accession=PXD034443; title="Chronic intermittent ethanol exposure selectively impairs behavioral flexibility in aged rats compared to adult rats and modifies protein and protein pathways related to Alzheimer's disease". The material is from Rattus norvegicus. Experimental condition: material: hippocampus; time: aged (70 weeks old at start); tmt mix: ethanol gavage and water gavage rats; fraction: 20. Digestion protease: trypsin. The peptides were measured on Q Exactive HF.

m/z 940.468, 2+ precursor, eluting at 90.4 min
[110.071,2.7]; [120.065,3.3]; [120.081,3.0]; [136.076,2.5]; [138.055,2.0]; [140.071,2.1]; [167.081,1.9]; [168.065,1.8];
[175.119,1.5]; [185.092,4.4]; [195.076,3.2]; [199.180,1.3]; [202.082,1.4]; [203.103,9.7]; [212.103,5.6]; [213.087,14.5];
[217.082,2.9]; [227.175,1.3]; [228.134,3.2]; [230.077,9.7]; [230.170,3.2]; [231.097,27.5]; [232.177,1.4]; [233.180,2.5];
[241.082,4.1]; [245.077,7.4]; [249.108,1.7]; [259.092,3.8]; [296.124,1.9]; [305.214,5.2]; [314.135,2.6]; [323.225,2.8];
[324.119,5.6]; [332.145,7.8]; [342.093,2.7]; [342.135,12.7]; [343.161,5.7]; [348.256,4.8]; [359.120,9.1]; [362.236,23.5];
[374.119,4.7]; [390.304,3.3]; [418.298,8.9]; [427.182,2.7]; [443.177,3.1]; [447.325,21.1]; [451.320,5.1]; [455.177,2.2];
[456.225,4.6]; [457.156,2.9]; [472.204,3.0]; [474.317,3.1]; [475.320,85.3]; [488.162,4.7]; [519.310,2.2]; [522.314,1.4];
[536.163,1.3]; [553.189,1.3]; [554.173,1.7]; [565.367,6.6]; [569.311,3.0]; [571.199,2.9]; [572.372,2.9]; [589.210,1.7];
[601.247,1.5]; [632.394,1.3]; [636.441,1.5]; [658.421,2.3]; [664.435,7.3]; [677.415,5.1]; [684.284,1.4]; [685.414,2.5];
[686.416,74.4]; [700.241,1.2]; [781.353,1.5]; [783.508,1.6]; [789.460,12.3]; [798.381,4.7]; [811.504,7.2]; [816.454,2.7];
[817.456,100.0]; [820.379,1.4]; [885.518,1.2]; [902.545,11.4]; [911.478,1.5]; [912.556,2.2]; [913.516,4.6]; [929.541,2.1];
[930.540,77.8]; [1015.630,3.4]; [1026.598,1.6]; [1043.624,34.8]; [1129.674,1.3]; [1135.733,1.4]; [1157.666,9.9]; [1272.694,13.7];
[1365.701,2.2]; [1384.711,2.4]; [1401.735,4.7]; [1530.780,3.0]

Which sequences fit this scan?
  (+304.21)-GIPNMLLNDEETET, 99%

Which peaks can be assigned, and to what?
y1	120.07
int LL-CO	199.18
int ND-CO	202.08
int PN	212.10
int DE-CO	217.08
int LL	227.18
int LN	228.13
int ND	230.08
y2-H2O	231.10
int EE-H2O	241.08
int DE	245.08
y2	249.11
int EE	259.09
cleaved tag	305.21
y3-H2O	332.15
int LND	343.16
int NDE	359.12
b1	362.24
int DEE	374.12
a2	447.33
int IPNM	456.23
int LNDE	472.20
b2	475.32
int NDEE	488.16
int PNMLL	569.31
b3	572.37
a4	658.42
b4	686.42
a5	789.46
b5	817.46
a6	902.55
b6-NH3	913.52
b6	930.54
a7	1015.63
b7-NH3	1026.60
b7	1043.62
a8	1129.67
b8	1157.67
b9	1272.69
b10-NH3	1384.71
b10	1401.74
b11	1530.78

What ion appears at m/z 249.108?
Assignment for m/z 249.108: y2, i.e. the last 2 residues (ET), charge 1+.

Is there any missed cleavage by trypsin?
None present.

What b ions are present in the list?
b1, b2, b3, b4, b5, b6, b7, b8, b9, b10 and b11.